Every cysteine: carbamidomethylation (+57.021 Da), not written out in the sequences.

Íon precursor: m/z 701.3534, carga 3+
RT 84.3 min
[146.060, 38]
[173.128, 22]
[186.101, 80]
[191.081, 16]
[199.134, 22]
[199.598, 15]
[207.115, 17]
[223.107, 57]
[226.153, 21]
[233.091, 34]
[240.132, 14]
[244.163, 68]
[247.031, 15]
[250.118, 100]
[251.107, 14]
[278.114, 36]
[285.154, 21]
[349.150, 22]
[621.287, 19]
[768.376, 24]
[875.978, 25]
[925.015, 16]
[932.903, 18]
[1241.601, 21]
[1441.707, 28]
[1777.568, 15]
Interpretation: NYANVVTVTEKDFTEFPK
Assignment confidence: 0.90
Elemental formula: C96H144N22O31; Calculated monoisotopic mass: 2101.0368 Da; Precursor error: +0.8 ppm; Share of listed intensity explained: 41%; Bond coverage: 5 of 17; Measured neutral mass: 2101.038 Da; Order taken from the database: N1-Y2, N4-V6, T7-V8, T9-F16, P17-K18
Matched peaks:
226.153	y2-H2O
244.163	y2
250.118	a2
278.114	b2
285.154	internal ANV
349.150	b3
1241.601	y10
1441.707	y12

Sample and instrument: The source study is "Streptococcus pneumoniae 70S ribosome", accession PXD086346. Sample organism: Streptococcus pneumoniae TIGR4. Conditions of this sample: strain: TIGR4; material: purified 70S ribosome; extract: in-gel trypsin digest, three gel slices. Proteolytic enzyme: trypsin. Instrument for these spectra: Q Exactive HF.